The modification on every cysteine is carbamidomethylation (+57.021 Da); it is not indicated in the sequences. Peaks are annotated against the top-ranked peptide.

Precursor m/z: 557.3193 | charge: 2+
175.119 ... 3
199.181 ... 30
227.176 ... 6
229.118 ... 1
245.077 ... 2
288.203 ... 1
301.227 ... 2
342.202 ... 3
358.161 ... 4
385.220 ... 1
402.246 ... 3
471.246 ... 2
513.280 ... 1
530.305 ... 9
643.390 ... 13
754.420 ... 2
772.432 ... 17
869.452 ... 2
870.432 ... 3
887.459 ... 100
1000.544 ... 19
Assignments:
ion	m/z
y7	887.459
a2	199.181
y8	1000.544
y6	772.432
y5	643.390
y4	530.305
b2	227.176
int IDE	358.161
y7-17	870.432
y1	175.119
y3	402.246
b3	342.202
y6-18	754.420
int DE	245.077
y7-18	869.452
b4	471.246
y2	288.203
int ID	229.118
y4-17	513.280
y3-17	385.220
Proposed peptide: IIDELQNLR [high]
Monoisotopic mass: 1112.6190 Da
Precursor error: +4.6 ppm
Explained intensity: 99%
Bond coverage: 8 of 8
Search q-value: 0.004
Observed mass: 1112.624 Da
Specificity: one end was not made by the enzyme
Order taken from the database: none

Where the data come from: The study covers Spodoptera frugiperda and Trichoplusia ni. Recorded for this sample: strain: High Five; material: cells; extract: tryptic peptides, high pH reversed-phase prefractionated; method: MaxQuant Andromeda peak list, HCD FTMS. The digestion used trypsin. Fragments with a clear isotope pattern were recalculated as singly charged ions.